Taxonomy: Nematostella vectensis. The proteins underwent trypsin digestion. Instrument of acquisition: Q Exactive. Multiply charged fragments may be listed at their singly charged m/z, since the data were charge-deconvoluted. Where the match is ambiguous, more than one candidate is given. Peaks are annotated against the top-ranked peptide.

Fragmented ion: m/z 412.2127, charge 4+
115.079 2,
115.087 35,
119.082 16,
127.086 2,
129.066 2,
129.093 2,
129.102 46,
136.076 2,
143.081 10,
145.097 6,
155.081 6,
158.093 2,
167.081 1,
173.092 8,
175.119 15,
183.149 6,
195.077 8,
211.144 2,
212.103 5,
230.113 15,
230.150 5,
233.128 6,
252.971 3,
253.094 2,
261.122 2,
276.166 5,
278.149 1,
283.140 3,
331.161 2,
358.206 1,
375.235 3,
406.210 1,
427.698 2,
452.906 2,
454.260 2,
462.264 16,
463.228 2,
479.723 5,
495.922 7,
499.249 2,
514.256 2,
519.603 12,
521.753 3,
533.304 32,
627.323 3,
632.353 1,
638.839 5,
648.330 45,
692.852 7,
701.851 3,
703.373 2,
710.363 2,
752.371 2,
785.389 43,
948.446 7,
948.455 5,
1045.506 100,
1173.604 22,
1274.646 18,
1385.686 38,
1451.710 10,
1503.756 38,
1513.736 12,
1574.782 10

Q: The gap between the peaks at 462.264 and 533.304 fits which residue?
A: Here the gap is 71.040, a match for alanine (A) with its residue mass of 71.037.

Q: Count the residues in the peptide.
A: Length: 15 residues.

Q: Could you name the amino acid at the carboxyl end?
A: That is arginine (R).

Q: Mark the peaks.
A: {"175.119": "y1", "276.166": "y2", "375.235": "y3", "462.264": "y4", "533.304": "y5", "648.330": "y6", "785.389": "y7", "948.455": "y8", "1045.506": "y9", "1173.604": "y10", "1274.646": "y11", "701.851": "y12++", "1503.756": "y13", "1574.782": "y14", "143.081": "b2", "158.093": "y1-NH3", "358.206": "y3-NH3", "514.256": "y9-H2O++", "1385.686": "y12-NH3", "692.852": "y12-H2O++", "115.087": "a2", "145.097": "AT-CO internal", "155.081": "AT-H2O internal", "173.092": "AT internal", "212.103": "TQ-H2O internal", "230.113": "TQ internal", "230.150": "TK internal", "233.128": "PY-CO internal", "253.094": "HD internal", "261.122": "PY internal", "331.161": "TQT internal", "136.076": "imm(Y)"}

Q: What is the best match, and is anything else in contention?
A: AATQTKPYHDASVTR, probability 99%

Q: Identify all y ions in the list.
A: y1, y2, y3, y4, y5, y6, y7, y8, y9, y10, y11, y12, y13 and y14.

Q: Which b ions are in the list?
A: b2.

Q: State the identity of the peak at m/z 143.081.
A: m/z 143.081 corresponds to b2, i.e. the first 2 residues (AA), charge 1+.

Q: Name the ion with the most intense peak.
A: For m/z 1045.506, the assignment is y9: the last 9 residues (PYHDASVTR), charge 1+.